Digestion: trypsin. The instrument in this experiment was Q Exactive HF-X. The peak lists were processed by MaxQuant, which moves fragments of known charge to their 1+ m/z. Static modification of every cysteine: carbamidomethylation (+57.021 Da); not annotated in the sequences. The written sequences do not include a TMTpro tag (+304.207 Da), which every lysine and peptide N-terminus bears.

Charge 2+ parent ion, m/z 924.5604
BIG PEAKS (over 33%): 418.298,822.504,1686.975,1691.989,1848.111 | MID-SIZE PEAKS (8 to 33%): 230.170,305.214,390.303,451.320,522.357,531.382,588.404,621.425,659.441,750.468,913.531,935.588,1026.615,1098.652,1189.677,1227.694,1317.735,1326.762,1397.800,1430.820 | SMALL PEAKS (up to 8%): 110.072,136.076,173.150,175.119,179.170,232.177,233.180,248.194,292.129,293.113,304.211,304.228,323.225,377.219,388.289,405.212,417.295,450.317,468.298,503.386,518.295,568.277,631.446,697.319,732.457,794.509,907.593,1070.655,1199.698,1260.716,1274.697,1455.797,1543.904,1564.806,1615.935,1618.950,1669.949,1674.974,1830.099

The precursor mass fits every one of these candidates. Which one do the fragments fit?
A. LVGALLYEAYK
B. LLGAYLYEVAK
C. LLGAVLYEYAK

B. Counting the matched b and y ions gives 4 for A, 20 for B and 12 for C.

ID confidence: 99%
Fragment ions: 1848.111 (parent), 418.298 (b1), 822.504 (b5), 935.588 (b6), 522.357 (y2), 1227.694 (b8), 451.320 (y1), 659.441 (b4), 531.382 (b2), 913.531 (y5), 621.425 (y3), 1326.762 (b9), 1098.652 (b7), 305.214 (intact tag), 588.404 (b3), 390.303 (a1), 1026.615 (y6), 750.468 (y4), 1317.735 (y9), 1189.677 (y7), 1430.820 (y10), 1397.800 (b10), 794.509 (a5), 631.446 (a4), 1260.716 (y8), 136.076 (Y immonium), 907.593 (a6), 1070.655 (a7), 1199.698 (a8), 405.212 (int(LGAY)), 503.386 (a2), 732.457 (y4-H2O), 293.113 (int(YE)), 292.129 (int(GAY))